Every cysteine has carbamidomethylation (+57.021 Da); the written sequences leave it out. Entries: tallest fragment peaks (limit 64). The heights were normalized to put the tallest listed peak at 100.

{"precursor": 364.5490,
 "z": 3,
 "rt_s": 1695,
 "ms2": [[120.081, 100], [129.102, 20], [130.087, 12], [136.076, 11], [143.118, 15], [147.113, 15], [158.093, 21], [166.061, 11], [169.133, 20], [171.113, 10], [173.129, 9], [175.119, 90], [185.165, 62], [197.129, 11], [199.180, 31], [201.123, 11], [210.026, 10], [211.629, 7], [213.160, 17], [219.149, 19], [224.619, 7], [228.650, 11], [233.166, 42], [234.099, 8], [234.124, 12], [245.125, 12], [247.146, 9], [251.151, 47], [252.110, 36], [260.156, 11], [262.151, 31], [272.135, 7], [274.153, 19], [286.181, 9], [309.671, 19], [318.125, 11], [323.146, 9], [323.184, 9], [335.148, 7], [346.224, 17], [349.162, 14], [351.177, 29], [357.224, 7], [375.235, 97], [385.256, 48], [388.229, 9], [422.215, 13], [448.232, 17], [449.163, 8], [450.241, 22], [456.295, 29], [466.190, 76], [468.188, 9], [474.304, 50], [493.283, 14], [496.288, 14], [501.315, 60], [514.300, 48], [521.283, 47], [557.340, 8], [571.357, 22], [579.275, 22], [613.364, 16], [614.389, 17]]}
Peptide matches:
* GGHVVAPVLSR | 0.99
Error: +0.4 ppm
Cleavages seen: 8 of 10
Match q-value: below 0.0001
Protein match: Glutathione hydrolase 5 proenzyme (GGT5, P36269)
Taxon: Homo sapiens
Fragment matches: 158.093 is y1-NH3, 175.119 is y1, 228.650 is y4-H2O^2, 234.099 is b3-H2O, 245.125 is y2-NH3, 252.110 is b3, 262.151 is y2, 286.181 is y5^2, 309.671 is b7^2, 323.184 is a4, 351.177 is b4, 357.224 is y3-H2O, 375.235 is y3, 450.241 is b5, 456.295 is y4-H2O, 474.304 is y4, 521.283 is b6, 571.357 is y5

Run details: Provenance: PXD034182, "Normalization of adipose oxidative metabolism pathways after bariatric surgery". Organism of origin: Homo sapiens. The sample: material: subcutaneous abdominal adipose tissue; clinical group: morbid obesity; time: baseline (at surgery). Proteins were digested with trypsin. Spectra from Q Exactive HF, fragmentation method HCD.